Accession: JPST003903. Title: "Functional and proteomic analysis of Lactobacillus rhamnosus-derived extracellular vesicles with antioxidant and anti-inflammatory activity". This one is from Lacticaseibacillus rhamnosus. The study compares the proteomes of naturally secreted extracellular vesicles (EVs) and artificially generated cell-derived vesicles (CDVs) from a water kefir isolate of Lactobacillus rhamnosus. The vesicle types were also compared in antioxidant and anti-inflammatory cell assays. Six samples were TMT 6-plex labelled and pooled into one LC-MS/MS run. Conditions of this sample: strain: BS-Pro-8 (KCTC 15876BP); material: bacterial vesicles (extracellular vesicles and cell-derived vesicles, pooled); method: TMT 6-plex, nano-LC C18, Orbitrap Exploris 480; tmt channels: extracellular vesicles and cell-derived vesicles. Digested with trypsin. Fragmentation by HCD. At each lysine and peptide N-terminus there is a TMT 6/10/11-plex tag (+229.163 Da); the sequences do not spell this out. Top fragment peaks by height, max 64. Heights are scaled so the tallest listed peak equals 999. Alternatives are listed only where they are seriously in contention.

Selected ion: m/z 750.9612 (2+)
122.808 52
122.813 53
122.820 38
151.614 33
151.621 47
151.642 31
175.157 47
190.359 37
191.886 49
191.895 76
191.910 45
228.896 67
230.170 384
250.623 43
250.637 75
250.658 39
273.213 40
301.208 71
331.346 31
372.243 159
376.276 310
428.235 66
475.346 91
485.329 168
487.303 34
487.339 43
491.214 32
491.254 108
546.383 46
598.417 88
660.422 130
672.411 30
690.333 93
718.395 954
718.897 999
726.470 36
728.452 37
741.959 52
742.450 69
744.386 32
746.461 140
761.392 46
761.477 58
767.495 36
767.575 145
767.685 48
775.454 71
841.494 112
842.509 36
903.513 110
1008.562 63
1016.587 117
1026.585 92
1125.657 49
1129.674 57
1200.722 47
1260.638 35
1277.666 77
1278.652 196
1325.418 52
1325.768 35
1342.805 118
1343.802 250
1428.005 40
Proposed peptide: AAILQDNAVK [almost certain, 99%]
Modifications: only the fixed ones; Calculated mass: 1499.9077 Da; Mass error: +0.1 ppm; Share of listed intensity explained: 34%; Cleavages seen: 9 of 9; Organism: Lacticaseibacillus rhamnosus; Neutral mass: 1499.908 Da; Order taken from the database: none
Peak assignments: 230.170 (cleaved tag) | 273.213 (a1) | 301.208 (b1) | 372.243 (b2) | 376.276 (y1) | 475.346 (y2) | 485.329 (b3) | 546.383 (y3) | 598.417 (b4) | 660.422 (y4) | 726.470 (b5) | 741.959 (parent-H2O^2) | 742.450 (parent-NH3^2) | 775.454 (y5) | 841.494 (b6) | 903.513 (y6) | 1008.562 (b8-H2O) | 1016.587 (y7) | 1026.585 (b8) | 1125.657 (b9) | 1129.674 (y8) | 1200.722 (y9)